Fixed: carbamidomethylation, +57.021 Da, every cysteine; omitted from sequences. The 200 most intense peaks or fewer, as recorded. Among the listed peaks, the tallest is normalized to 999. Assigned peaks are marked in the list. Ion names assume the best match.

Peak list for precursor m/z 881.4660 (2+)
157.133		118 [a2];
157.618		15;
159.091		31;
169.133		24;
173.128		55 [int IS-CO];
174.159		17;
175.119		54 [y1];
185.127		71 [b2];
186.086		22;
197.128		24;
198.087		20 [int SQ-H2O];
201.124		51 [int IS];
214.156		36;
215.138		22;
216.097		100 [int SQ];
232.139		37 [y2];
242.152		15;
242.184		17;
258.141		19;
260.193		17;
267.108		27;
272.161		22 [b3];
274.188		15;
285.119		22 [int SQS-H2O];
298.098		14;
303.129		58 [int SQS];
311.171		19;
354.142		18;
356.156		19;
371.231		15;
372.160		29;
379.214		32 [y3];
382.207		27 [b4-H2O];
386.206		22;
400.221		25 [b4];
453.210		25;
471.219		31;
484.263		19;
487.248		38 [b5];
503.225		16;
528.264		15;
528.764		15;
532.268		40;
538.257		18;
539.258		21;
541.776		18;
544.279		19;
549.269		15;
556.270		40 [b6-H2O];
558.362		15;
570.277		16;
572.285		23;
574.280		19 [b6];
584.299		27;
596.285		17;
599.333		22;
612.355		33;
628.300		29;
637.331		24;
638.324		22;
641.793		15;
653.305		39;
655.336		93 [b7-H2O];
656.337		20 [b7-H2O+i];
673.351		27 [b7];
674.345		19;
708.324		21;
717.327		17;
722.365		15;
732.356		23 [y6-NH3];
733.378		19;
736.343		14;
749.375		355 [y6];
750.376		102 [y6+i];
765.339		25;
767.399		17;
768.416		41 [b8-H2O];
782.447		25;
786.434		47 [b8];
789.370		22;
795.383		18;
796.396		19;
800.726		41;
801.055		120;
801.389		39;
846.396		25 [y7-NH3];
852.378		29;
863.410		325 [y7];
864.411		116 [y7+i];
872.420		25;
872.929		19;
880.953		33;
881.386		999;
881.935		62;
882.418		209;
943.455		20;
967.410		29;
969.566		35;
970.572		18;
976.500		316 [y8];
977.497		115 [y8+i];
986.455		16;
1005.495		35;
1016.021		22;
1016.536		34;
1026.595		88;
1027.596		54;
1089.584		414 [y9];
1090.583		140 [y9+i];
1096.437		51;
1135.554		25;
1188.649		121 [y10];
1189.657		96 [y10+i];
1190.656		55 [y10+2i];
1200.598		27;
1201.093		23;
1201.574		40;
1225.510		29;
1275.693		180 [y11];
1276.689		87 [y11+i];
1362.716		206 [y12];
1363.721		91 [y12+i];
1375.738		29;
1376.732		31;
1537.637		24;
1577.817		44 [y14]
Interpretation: AISQSSVILNPCLFGR 0.99
Elemental formula: C77H128N22O23S
Monoisotopic mass: 1760.9243 Da
Bonds covered: 12 of 15
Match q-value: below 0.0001
Observed mass: 1760.917 Da
Order taken from the database: A1-I2, P11-L13

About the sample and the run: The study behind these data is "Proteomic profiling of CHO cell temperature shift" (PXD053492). organism=Cricetulus griseus. Recorded for this sample: strain: CHO-K1 (monoclonal antibody producing); material: cells; medium: SFM-II; treatment: temperature shift to 31 °C. Enzyme: trypsin. The instrument in this experiment was Orbitrap Eclipse; ions were fragmented by HCD.